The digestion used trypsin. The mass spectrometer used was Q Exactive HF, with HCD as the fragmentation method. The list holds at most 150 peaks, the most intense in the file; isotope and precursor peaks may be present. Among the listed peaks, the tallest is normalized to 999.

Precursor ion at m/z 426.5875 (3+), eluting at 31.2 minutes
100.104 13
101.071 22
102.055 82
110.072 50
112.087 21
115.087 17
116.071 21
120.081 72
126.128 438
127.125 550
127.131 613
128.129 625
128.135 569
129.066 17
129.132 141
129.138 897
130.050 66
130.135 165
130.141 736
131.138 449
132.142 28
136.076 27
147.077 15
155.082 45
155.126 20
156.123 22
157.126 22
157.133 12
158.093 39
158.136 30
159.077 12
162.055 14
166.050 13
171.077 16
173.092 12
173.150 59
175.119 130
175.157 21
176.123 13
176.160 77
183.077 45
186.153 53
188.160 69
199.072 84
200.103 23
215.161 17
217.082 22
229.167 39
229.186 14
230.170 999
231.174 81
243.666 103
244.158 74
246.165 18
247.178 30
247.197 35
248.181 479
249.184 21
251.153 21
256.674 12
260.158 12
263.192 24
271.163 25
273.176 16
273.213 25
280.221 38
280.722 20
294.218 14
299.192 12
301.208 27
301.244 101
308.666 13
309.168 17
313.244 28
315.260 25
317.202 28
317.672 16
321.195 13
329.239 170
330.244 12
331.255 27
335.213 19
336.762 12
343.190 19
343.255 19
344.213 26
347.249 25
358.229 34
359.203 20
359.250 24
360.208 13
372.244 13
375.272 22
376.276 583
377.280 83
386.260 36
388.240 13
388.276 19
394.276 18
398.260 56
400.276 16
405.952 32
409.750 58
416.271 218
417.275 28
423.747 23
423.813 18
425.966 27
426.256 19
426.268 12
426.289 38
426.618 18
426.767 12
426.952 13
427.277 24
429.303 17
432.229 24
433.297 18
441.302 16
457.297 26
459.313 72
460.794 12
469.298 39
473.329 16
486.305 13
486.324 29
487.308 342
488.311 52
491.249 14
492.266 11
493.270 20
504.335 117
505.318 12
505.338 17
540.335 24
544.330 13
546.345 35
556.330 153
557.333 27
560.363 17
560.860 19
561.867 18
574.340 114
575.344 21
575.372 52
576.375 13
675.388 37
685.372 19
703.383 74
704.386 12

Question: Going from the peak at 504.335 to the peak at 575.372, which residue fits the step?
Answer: A residue mass of 71.037, that of alanine (A), matches the observed gap of 71.037.

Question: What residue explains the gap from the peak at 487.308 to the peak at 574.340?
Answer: Gap: 87.032 | Match: serine (S) | Residue mass: 87.032

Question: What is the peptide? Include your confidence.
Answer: (tmt)-ISGSEAAGK(tmt)
Confidence: confident
Close rivals: none close

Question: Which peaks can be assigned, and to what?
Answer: y1 = 376.28; y2 = 433.30; y3 = 504.34; y4 = 575.37; b1 = 343.26; b3 = 487.31; b4 = 574.34; b5 = 703.38; y1-NH3 = 359.25; y2-NH3 = 416.27; y3-H2O = 486.32; y3-NH3^2 = 244.16; b3-H2O = 469.30; b4-H2O = 556.33; b5-H2O = 685.37; a1 = 315.26; a3 = 459.31; a4 = 546.35; a5 = 675.39; internal-AAG = 200.10; imm E = 102.06; whole tag = 230.17; reporter ion = 126.13; reporter ion = 127.13; reporter ion = 127.13; reporter ion = 128.13; reporter ion = 128.14; reporter ion = 129.13; reporter ion = 129.14; reporter ion = 130.14; reporter ion = 130.14; reporter ion = 131.14; reporter ion isotope = 132.14; whole tag isotope = 231.17; y1 isotope = 377.28; y2-NH3 isotope = 417.28; b3 isotope = 488.31; y3 isotope = 505.34; b4-H2O isotope = 557.33; b4 isotope = 575.34; y4 isotope = 576.38; b5 isotope = 704.39

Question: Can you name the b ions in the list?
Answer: b1, b3, b4 and b5.

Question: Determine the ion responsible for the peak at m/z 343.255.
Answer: m/z 343.255 = b1; the first residue (I), charge 1+.

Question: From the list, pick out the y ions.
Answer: y1, y2, y3 and y4.